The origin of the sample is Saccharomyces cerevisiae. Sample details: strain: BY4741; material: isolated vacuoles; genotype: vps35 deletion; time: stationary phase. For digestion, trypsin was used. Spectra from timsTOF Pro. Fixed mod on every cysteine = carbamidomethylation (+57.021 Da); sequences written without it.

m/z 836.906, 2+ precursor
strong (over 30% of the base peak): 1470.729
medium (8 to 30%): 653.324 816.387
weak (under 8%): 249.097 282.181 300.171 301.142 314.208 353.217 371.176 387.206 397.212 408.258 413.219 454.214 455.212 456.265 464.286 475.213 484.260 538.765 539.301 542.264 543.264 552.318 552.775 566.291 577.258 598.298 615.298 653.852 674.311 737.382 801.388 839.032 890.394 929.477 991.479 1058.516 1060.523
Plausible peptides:
1. AMPALMELYSIYDR 99%
Share of listed intensity explained: 75%
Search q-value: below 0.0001
Protein: DER1-like family member protein 1 (DFM1, Q12743)
Location: 85-98
Stretches of unproven order: P3-A4, I11-R14
Matched peaks: 566.291 = y4, 653.324 = y5, 816.387 = y6, 929.477 = y7, 1058.516 = y8, 1470.729 = y12, 801.388 = y13^2, 371.176 = b4, 484.260 = b5, 615.298 = b6, 456.265 = a5, 282.181 = PAL internal, 413.219 = MPAL internal, 542.264 = PALME internal